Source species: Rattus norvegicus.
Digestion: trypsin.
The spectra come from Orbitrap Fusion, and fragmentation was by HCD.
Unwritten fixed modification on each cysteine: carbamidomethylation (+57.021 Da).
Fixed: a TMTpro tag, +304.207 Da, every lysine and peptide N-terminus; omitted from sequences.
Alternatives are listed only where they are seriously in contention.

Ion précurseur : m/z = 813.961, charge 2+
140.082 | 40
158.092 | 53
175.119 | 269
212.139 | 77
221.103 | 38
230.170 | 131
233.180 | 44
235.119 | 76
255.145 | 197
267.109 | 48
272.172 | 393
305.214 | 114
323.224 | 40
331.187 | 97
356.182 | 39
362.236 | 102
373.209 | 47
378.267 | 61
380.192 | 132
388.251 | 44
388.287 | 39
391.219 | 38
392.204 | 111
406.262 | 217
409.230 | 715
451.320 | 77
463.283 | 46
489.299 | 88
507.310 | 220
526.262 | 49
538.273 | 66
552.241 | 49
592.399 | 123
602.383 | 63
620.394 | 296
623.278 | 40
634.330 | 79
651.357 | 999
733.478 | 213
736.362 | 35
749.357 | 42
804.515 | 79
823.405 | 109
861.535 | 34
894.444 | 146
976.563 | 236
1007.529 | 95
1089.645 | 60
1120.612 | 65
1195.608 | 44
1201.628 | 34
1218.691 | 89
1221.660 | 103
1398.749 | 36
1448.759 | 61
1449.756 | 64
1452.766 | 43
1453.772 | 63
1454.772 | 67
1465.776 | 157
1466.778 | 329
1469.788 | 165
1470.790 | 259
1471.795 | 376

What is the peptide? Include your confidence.
TTLLAGDIEHPR - secure, 99%

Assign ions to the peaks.
158.092,y1-NH3
175.119,y1
235.119,int HP
255.145,y2-NH3
267.109,int EH
272.172,y2
305.214,whole tag
378.267,a1
380.192,int IEH
391.219,y3-H2O
392.204,y3-NH3
406.262,b1
409.230,y3
489.299,b2-H2O
507.310,b2
538.273,y4
592.399,a3
602.383,b3-H2O
620.394,b3
634.330,y5-NH3
651.357,y5
733.478,b4
749.357,y6-NH3
804.515,b5
823.405,y7
861.535,b6
894.444,y8
976.563,b7
1007.529,y9
1089.645,b8
1120.612,y10
1218.691,b9
1221.660,y11

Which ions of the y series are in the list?
y1, y2, y3, y4, y5, y7, y8, y9, y10 and y11.